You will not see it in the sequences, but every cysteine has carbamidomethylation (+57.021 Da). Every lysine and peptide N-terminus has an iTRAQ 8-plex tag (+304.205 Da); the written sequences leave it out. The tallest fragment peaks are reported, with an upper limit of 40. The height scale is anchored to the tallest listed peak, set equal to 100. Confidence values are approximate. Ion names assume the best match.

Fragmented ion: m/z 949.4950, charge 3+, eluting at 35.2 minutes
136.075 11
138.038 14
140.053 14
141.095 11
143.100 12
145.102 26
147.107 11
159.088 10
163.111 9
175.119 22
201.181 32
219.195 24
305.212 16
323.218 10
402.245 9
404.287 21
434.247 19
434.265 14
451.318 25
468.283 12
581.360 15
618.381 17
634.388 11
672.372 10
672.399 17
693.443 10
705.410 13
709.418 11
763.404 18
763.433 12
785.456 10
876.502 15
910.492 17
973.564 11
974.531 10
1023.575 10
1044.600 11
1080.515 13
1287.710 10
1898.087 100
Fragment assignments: 175.119 is y1 +R | 402.245 is y4 +GLG | 672.372 is y7 +GNV | 785.456 is y8 +I | 468.283 is b1 +Y | 581.360 is b2 +L | 709.418 is b3 +Q | 910.492 is b6 +SGG | 1023.575 is b7 +L | 136.075 is imm. Y | 305.212 is cleaved tag
Call: YLQSGGLTSFNSGGEASTIGNVGLGR
Confidence: 0.90
Close rivals: n/a
Theoretical neutral mass: 2845.4513 Da | Precursor mass error: +4.2 ppm | Backbone bonds with an ion: 9 of 25 | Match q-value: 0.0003 | Protein match: RNA-binding protein (Ahy_B09g099392, A0A444XTR9) | Location: 65-90

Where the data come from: Organism: Arachis hypogaea. Digestion enzyme: trypsin. Analysis was carried out on TripleTOF 5600.